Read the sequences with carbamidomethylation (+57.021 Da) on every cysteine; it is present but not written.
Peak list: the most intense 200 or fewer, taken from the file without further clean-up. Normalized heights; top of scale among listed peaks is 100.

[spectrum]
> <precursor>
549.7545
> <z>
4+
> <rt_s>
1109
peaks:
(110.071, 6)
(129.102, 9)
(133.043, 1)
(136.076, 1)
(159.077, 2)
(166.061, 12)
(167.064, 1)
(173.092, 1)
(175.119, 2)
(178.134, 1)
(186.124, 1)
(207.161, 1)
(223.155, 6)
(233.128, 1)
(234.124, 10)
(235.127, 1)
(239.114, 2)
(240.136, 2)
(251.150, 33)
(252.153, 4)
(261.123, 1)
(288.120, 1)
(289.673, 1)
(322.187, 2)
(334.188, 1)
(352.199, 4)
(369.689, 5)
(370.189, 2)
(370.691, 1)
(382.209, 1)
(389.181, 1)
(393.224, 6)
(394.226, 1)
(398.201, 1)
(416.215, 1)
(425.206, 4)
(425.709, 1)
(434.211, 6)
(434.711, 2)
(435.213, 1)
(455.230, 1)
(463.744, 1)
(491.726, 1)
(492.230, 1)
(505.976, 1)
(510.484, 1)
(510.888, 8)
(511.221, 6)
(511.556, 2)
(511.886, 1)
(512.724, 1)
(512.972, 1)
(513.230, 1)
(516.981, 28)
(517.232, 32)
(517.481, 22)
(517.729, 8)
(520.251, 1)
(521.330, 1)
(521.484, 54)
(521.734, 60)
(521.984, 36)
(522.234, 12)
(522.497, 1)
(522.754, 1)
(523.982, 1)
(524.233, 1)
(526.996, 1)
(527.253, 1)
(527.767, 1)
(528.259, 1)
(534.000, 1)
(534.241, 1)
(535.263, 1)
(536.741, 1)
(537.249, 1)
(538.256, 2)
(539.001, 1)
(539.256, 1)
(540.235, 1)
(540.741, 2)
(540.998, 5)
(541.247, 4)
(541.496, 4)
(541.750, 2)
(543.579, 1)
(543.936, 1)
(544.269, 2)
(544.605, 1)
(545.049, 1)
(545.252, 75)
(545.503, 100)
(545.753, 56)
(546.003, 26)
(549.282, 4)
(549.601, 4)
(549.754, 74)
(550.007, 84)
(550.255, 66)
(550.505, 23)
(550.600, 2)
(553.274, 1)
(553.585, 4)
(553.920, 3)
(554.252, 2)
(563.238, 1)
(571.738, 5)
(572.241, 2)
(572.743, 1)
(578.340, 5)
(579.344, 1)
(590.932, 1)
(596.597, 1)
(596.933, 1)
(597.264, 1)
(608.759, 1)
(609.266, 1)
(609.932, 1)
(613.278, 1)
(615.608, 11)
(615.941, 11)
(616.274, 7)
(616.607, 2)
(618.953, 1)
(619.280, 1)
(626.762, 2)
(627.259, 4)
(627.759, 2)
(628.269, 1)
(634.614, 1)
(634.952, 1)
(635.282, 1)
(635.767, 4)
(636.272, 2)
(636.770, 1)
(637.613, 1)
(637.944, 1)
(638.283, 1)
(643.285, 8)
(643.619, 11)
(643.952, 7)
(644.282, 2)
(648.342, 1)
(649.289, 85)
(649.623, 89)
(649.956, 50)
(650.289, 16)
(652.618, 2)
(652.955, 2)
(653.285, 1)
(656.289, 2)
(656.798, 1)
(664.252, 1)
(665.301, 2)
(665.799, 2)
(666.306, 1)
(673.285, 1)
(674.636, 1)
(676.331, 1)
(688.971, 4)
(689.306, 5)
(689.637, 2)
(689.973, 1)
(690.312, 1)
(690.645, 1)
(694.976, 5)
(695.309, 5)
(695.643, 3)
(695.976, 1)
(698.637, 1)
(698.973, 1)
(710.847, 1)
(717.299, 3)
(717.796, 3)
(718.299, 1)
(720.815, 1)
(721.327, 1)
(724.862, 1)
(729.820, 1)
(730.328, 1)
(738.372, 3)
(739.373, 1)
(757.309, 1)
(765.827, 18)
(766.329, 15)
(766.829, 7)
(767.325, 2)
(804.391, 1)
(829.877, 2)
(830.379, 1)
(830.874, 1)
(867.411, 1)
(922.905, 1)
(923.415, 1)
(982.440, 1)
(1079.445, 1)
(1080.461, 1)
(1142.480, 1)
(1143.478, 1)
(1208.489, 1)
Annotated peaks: 545.503 parent-NH3++++, 649.623 y16+++ isotope, 649.289 y16+++, 550.007 parent++++ isotope, 545.252 parent-H2O++++, 549.754 parent++++, 550.255 parent++++ 2nd isotope, 521.734 y17++++ isotope, 545.753 parent-NH3++++ isotope, 521.484 y17++++, 649.956 y16+++ 2nd isotope, 521.984 y17++++ 2nd isotope, 251.150 b2, 546.003 parent-NH3++++ 2nd isotope, 550.505 parent++++ 3rd isotope, 765.827 y12++, 650.289 y16+++ 3rd isotope, 766.329 y12++ isotope, 522.234 y17++++ 3rd isotope, 615.941 y15+++ isotope, 615.608 y15+++, 510.888 y12+++, 616.274 y15+++ 2nd isotope, 766.829 y12++ 2nd isotope, 393.224 y3, 511.221 y12+++ isotope, 434.211 y7++, 110.071 imm H, 223.155 a2, 578.340 y5, 369.689 y6++, 571.738 y9++, 694.976 y17+++, 695.309 y17+++ isotope, 627.259 y10-NH3++, 352.199 b3, 252.153 b2 isotope, 635.767 y10++, 553.585 y13+++, 425.206 y7-H2O++, 553.920 y13+++ isotope, 717.299 y11++, 717.796 y11++ isotope, 738.372 y6, 695.643 y17+++ 2nd isotope, 572.241 y9++ isotope, 434.711 y7++ isotope, 616.607 y15+++ 3rd isotope, 665.301 b11++, 511.556 y12+++ 2nd isotope, 370.189 y6++ isotope, 636.272 y10++ isotope, 627.759 y10-NH3++ isotope, 767.325 y12++ 3rd isotope, 538.256 b5, 656.289 b11-H2O++, 829.877 y13++, 554.252 y13+++ 2nd isotope, 626.762 y10-H2O++, 665.799 b11++ isotope, 239.114 internal-HT, 175.119 y1, 159.077 internal-TG, 322.187 y2, 425.709 y7-H2O++ isotope, 830.379 y13++ isotope, 133.043 imm C(cam), 233.128 internal-PY-CO, 757.309 y12-NH3++, 288.120 internal-TGE, 491.726 y8++, 289.673 y5++, 394.226 y3 isotope, 572.743 y9++ 2nd isotope, 636.770 y10++ 2nd isotope, 982.440 y8, 261.123 internal-PY, 729.820 b12++, 720.815 b12-H2O++, 695.976 y17+++ 3rd isotope, 648.342 b6-H2O, 739.373 y6 isotope, 922.905 y15++, 718.299 y11++ 2nd isotope, 579.344 y5 isotope, 1142.480 y9, 867.411 y7, 416.215 internal-TGEK, 463.744 b8++, 539.256 b5 isotope, 492.230 y8++ isotope, 186.124 internal-GK, 527.767 b9++, 730.328 b12++ isotope, 596.597 y14+++, 1143.478 y9 isotope, 830.874 y13++ 2nd isotope, 666.306 b11++ 2nd isotope, 596.933 y14+++ isotope, 520.251 b5-H2O, 334.188 b3-H2O, 389.181 internal-PYQ, 136.076 imm Y, 435.213 y7++ 2nd isotope, 923.415 y15++ isotope, 511.886 y12+++ 3rd isotope, 370.691 y6++ 2nd isotope, 597.264 y14+++ 2nd isotope, 455.230 b8-NH3++, 674.636 b17+++, 382.209 b7++
Matches:
* IHTGEKPYQCDECGKAFR (prob. 0.99)
Modified residues: only the fixed ones
Elemental formula: C93H142N28O30S2
Monoisotopic mass: 2194.9888 Da
Matched intensity: 83%
Bonds covered: 16 of 17
Stretches of unproven order: G14-K15

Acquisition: Recorded for this sample: run type: standard. Method used for fragmentation: HCD. The sample consists of synthetic peptides.